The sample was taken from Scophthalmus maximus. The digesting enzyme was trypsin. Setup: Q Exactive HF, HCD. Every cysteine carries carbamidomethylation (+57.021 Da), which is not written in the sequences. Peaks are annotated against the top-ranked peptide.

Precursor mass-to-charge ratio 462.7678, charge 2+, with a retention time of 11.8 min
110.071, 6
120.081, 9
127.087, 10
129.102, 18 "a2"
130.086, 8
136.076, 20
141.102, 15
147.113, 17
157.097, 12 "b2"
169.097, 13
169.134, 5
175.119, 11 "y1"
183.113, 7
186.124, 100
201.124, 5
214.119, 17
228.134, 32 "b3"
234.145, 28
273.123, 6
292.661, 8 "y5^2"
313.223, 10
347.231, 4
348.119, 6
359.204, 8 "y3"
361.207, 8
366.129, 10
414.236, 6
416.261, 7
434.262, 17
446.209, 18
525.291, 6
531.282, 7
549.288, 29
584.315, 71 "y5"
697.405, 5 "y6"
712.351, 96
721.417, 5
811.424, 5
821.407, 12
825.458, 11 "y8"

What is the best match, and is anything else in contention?
VGALPQPSR (99%)